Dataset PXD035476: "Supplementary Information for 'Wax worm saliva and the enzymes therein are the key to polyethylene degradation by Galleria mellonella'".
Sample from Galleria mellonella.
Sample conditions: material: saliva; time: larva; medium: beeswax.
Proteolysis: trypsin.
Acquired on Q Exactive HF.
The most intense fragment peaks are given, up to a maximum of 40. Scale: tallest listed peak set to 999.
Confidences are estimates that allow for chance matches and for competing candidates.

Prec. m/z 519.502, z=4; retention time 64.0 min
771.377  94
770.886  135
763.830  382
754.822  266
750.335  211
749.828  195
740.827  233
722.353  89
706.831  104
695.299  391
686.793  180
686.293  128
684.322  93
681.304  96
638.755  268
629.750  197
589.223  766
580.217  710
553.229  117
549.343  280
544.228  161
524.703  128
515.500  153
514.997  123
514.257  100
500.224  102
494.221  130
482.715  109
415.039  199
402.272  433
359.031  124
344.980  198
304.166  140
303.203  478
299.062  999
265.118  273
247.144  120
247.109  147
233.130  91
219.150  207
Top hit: EYLEPYTQDVLHFVGVK with a calcium ion in place of two protons (+37.947 Da); the site is not settled, probability 40%
Fragment annotation:
771.377  94 ?
770.886  135 y13++
763.830  382 b12++
754.822  266 b12-H2O++
750.335  211 ?
749.828  195 ?
740.827  233 ?
722.353  89 y12++
706.831  104 ?
695.299  391 ?
686.793  180 ?
686.293  128 ?
684.322  93 ?
681.304  96 ?
638.755  268 ?
629.750  197 ?
589.223  766 ?
580.217  710 ?
553.229  117 ?
549.343  280 y5
544.228  161 ?
524.703  128 ?
515.500  153 ?
514.997  123 precursor-H2O++++
514.257  100 y13+++
500.224  102 ?
494.221  130 ?
482.715  109 ?
415.039  199 ?
402.272  433 y4
359.031  124 ?
344.980  198 ?
304.166  140 internal-FVG
303.203  478 y3
299.062  999 ?
265.118  273 a2
247.144  120 ?
247.109  147 ?
233.130  91 ?
219.150  207 ?